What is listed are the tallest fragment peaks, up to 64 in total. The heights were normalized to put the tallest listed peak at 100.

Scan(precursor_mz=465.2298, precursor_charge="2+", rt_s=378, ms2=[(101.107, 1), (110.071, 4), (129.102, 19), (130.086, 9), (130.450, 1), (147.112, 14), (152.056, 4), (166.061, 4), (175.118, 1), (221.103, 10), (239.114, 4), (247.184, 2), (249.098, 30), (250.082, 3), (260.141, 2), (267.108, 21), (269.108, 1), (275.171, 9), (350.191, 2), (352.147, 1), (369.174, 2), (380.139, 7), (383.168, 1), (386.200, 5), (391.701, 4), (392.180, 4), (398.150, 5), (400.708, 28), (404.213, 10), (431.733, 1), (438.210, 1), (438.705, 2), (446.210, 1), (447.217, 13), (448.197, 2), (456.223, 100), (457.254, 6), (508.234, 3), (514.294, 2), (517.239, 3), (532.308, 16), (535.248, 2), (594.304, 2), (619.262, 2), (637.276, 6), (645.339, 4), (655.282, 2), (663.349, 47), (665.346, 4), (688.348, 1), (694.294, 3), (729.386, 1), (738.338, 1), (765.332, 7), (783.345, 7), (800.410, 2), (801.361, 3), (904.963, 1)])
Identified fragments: y1 at 147.112, y3 at 275.171, y4 at 404.213, y5 at 532.308, y6 at 663.349, y7 at 800.410, y7(2+) at 400.708, b2 at 267.108, b3 at 398.150, b5 at 655.282, b7 at 783.345, b7(2+) at 392.180, y1-H2O at 129.102, y1-NH3 at 130.086, y4-H2O at 386.200, y5-H2O at 514.294, y6-H2O at 645.339, y7-H2O(2+) at 391.701, b2-H2O at 249.098, b3-H2O at 380.139, b4-H2O at 508.234, b5-H2O at 637.276, b6-H2O at 694.294, b7-H2O at 765.332, b7-H2O(2+) at 383.168, a2 at 239.114, p-H2O(2+) at 456.223, int(MK) at 260.141, int(HM) at 269.108, int(MKEG) at 446.210, immonium K at 101.107, immonium H at 110.071
Proposed sequence: EHMKEGAK (0.99)
Precursor mass error: +1.5 ppm; Bond coverage: 6 of 7; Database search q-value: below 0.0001; From protein: Late embryogenesis abundant protein (Amuc_0882, B2UQI0); Protein positions: 42-49; Measured neutral mass: 928.445 Da

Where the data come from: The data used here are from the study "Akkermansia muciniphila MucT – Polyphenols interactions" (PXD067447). Source species: Akkermansia muciniphila ATCC BAA-835. Experimental condition: strain: MucT (ATCC BAA-835); material: cells; medium: basal medium; treatment: vehicle control; time: 12 h. Digestion was done with trypsin. Recorded with HCD fragmentation (instrument: Orbitrap Exploris 480).